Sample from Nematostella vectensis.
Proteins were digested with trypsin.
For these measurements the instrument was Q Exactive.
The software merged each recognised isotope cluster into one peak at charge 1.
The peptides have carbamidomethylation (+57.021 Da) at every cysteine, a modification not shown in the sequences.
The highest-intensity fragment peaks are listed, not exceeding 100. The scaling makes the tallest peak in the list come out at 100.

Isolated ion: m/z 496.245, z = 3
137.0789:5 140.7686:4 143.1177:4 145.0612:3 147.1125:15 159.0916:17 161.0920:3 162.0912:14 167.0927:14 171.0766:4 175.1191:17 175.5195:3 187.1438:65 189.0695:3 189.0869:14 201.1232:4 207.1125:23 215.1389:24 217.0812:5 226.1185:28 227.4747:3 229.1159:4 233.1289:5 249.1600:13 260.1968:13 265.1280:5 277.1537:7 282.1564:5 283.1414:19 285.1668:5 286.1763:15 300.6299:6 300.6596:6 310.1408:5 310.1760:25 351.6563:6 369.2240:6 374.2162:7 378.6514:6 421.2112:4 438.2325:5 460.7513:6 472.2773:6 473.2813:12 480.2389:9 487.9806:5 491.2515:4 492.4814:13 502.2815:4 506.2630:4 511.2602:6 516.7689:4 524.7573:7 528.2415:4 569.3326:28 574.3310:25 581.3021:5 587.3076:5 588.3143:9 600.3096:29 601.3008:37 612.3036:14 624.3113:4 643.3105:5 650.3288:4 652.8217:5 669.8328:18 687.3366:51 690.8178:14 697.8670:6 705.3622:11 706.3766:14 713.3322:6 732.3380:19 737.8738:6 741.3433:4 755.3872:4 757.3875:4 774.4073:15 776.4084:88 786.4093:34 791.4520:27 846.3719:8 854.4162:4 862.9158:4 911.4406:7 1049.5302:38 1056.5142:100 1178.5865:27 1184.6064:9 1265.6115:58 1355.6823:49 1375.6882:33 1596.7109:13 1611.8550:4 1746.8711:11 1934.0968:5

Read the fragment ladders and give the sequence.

Neutral mass 1485.713 Da (precursor m/z 496.245, 3+).

y series | from C-terminus | start H2O + H+ (19.018):
y1 147.1125: +128.0947 = K
y2 310.1760: +163.0635 = Y
y3 438.2325: +128.0565 = Q
y4 601.3008: +163.0683 = Y
y5 732.3380: +131.0372 = M
y6 846.3719: +114.0339 = N
y8 1056.5142: +210.1423 = a gap that could be L/I + P
y9 1184.6064: +128.0922 = K
y11 1355.6823: +171.0759 = a gap that could be G + N
Remaining mass between the last y ion and MH+: 131.04 = M

b ladder (N-terminus first), start = proton (1.007):
b2 189.0695: +188.0622 = a gap that could be G + M, or S + T
b 755.3872: +566.3177 = an open gap

Joining the ladders at b 189.0695 and y 1355.6823: 57.02 = G
Joining the ladders at b 189.0695 and y 1184.6064: 114.05 = N

These steps get as far as MGNK(210.1423 Da)NMYQYK, leaving the gaps open.

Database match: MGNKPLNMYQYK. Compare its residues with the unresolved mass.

PL weighs 210.137, for the gap of 210.1423.
Whole peptide: calculated 1485.711 Da, measured 1485.713.

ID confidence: very strong, 99%
Identified fragments:
147.1125  y1
189.0695  b2
310.1760  y2
421.2112  y3-NH3
438.2325  y3
480.2389  y7^2
601.3008  y4
624.3113  b6-NH3
669.8328  y11-NH3^2
732.3380  y5
755.3872  b7
846.3719  y6
1056.5142  y8
1184.6064  y9
1355.6823  y11